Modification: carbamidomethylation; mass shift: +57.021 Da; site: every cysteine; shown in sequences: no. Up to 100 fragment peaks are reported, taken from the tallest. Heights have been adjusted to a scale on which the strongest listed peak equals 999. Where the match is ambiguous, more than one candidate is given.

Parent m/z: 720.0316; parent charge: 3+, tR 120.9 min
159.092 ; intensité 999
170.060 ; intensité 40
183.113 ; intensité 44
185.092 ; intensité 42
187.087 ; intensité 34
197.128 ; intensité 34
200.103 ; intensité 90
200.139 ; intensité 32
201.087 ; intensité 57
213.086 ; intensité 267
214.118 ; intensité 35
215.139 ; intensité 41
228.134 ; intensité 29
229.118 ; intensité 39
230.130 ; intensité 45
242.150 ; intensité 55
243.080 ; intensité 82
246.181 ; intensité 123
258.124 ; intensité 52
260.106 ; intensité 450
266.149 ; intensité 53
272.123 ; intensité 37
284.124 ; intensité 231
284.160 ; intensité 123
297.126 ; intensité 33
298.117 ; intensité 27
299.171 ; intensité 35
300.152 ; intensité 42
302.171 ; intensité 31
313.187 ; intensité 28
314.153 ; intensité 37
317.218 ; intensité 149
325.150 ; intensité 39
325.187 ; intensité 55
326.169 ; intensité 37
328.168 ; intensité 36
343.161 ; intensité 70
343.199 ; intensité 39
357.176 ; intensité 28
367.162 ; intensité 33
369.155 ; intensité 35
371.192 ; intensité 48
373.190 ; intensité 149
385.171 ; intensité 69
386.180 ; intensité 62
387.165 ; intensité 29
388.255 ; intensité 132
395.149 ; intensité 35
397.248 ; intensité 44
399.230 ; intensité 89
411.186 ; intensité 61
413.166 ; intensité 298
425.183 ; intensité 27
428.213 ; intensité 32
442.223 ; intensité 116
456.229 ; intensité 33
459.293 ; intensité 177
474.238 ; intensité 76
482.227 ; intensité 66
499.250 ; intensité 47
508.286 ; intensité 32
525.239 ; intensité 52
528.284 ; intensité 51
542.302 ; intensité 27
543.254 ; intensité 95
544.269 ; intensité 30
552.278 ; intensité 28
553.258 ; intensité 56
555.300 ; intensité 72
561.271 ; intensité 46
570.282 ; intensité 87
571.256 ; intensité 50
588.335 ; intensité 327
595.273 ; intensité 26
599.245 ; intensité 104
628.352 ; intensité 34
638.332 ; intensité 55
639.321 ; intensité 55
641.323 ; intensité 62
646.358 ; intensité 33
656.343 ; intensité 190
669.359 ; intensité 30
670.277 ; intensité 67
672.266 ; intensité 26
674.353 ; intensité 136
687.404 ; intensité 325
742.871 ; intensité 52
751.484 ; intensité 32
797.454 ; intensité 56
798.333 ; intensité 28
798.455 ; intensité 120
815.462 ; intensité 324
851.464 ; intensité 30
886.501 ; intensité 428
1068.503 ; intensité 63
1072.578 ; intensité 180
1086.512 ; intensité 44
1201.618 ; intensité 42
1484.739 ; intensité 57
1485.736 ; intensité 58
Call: MQLTSIPDAEWAQVEAAAVK
Assignment confidence: confident
Bond coverage: 15 of 19
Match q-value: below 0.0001
Matched peaks: y2 at 246.181; y3 at 317.218; y4 at 388.255; y5 at 459.293; y6 at 588.335; y7 at 687.404; y8 at 815.462; y9 at 886.501; y10 at 1072.578; y11 at 1201.618; y14 at 1484.739; y14^2 at 742.871; b2 at 260.106; b3 at 373.190; b4 at 474.238; b5 at 561.271; b6 at 674.353; b10 at 1086.512; y8-18 at 797.454; y8-18^2 at 399.230; y10-17^2 at 528.284; b2-17 at 243.080; b4-18 at 456.229; b5-18 at 543.254; b6-18 at 656.343; b10-18 at 1068.503; a6 at 646.358; int(PD-28) at 185.092; int(LT-18) at 197.128; int(AQ) at 200.103; int(QV-28) at 200.139; int(AE) at 201.087; int(PD) at 213.086; int(AAA) at 214.118; int(LT) at 215.139; int(QV) at 228.134; int(VE) at 229.118; int(WA-28) at 230.130; int(QL) at 242.150; int(WA) at 258.124; int(EAA) at 272.123; int(PDA) at 284.124; int(LTS-18) at 284.160; int(AQV) at 299.171; int(LTS) at 302.171; int(AAAV) at 313.187; int(QLT-18) at 325.187; int(IPD) at 326.169; int(EAAA) at 343.161; int(QLT) at 343.199; int(QVE) at 357.176; int(AEW-18) at 369.155; int(VEAA) at 371.192; int(WAQ) at 386.180; int(AEW) at 387.165; int(PDAE) at 413.166; int(AQVE) at 428.213; int(PDAEW) at 599.245; immonium W at 159.092; y14+i at 1485.736

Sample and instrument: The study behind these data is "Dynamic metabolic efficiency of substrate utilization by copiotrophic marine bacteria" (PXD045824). Organisms in this study: Alteromonas macleodii and Ruegeria pomeroyi DSS-3. Recorded for this sample: strain: DSS-3; material: cells; medium: acetate. The proteins had been digested by trypsin. The peptides were measured on Orbitrap Fusion.